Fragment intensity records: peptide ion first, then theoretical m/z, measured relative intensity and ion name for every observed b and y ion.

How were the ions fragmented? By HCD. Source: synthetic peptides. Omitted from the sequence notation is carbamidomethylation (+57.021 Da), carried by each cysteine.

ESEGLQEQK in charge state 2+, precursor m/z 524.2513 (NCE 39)
147.113:87 (y1)
217.082:28 (b2)
275.171:59 (y2)
404.214:40 (y3)
532.273:56 (y4)
645.357:24 (y5)
702.378:100 (y6)
831.421:30 (y7)
918.453:6 (y8)

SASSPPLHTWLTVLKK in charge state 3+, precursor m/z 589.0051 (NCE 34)
147.113:35 (y1)
159.076:47 (b2)
246.108:7 (b3)
275.208:19 (y2)
388.292:8 (y3)
487.360:3 (y4)
563.343:6 (y9(2+))
668.411:22 (y11(2+))
701.492:8 (y6)
716.937:100 (y12(2+))
760.453:10 (y13(2+))
803.969:17 (y14(2+))
887.571:6 (y7)
988.619:12 (y8)
1125.678:8 (y9)
1238.762:3 (y10)
1335.815:10 (y11)
1432.867:2 (y12)

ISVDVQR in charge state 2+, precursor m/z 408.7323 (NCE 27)
175.119:4 (y1)
201.123:19 (b2)
300.192:1 (b3)
303.178:3 (y2)
308.674:2 (y5(2+))
352.190:1 (y6(2+))
402.246:21 (y3)
415.219:1 (b4)
517.273:37 (y4)
616.341:61 (y5)
703.373:100 (y6)

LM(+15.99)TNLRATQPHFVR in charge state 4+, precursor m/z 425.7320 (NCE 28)
175.119:5 (y1)
261.127:4 (b2)
274.187:4 (y2)
279.661:3 (y4(2+))
328.187:25 (y5(2+))
371.209:1 (y9(3+))
408.904:2 (y10(3+))
421.256:22 (y3)
446.918:8 (y11(3+))
478.259:2 (y8(2+))
480.600:100 (y12(3+))
523.277:16 (b9(2+))
529.612:76 (y13(3+))
556.310:3 (y9(2+))
558.315:12 (y4)
612.852:5 (y10(2+))
655.367:31 (y5)
669.873:12 (y11(2+))
720.397:5 (y12(2+))

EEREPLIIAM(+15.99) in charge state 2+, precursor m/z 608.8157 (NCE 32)
166.053:87 (y1)
237.090:100 (y2)
259.092:1 (b2)
321.148:1 (b5(2+))
350.174:15 (y3)
377.690:3 (b6(2+))
415.194:4 (b3)
434.232:6 (b7(2+))
463.258:1 (y4)
490.774:2 (b8(2+))
526.293:1 (b9(2+))
544.236:7 (b4)
641.289:1 (b5)
673.395:1 (y6)
754.373:30 (b6)
867.457:77 (b7)
958.539:1 (y8)
980.541:41 (b8)
1051.578:20 (b9)

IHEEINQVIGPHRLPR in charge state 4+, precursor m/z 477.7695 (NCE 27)
175.119:2 (y1)
251.150:4 (b2)
259.161:1 (y6(3+))
272.172:1 (y2)
278.168:1 (y7(3+))
315.863:2 (y8(3+))
368.685:5 (b6(2+))
380.193:2 (b3)
385.256:1 (y3)
388.238:3 (y6(2+))
416.749:26 (y7(2+))
429.586:1 (y11(3+))
432.714:6 (b7(2+))
456.574:1 (b12(3+))
473.291:100 (y8(2+))
482.248:1 (b8(2+))
509.235:11 (b4)
510.295:1 (y13(3+))
522.825:27 (y9(2+))
553.309:4 (y14(3+))
586.854:10 (y10(2+))
622.320:9 (b5)
643.876:3 (y11(2+))
736.362:6 (b6)
864.421:9 (b7)
963.489:1 (b8)